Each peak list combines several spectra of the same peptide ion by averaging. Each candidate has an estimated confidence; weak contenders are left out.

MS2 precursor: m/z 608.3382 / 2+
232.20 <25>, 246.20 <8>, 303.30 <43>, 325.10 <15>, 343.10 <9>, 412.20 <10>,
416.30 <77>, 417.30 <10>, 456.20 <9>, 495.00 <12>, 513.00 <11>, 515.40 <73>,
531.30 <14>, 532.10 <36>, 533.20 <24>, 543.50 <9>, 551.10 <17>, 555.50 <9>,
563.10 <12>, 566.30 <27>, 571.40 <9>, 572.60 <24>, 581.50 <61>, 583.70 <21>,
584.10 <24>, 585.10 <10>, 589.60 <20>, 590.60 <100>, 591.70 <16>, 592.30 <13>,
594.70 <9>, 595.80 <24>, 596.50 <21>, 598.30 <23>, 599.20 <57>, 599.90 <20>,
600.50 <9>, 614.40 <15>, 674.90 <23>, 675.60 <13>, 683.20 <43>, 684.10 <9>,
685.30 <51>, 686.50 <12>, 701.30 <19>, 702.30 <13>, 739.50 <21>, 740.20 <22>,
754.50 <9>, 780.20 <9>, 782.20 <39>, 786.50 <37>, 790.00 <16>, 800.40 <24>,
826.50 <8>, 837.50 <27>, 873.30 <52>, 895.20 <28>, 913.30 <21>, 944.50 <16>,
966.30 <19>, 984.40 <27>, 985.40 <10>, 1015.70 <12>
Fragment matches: y2 at 232.20, y3 at 303.30, b4-H2O at 325.10, b4 at 343.10, b5-H2O at 412.20, y4 at 416.30, y4+i at 417.30, y5 at 515.40, b6 at 531.30, p-H2O^2 at 599.20, y6 at 614.40, y7 at 685.30, b8 at 701.30, y8 at 786.50, b9 at 800.40, y9 at 873.30, y10 at 944.50, b11 at 984.40, b11+i at 985.40, y11 at 1015.70
Top hit: EAAASTAVVIAGR, probability 99%
Modifications: none
Bond coverage: 10 of 12
Residues whose order the peaks leave open: E1-A2, G12-R13

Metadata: Sampled organism(s): Homo sapiens. For these spectra the fragmentation method was CID. Fragment masses are of low resolution, good to about 0.5 m/z.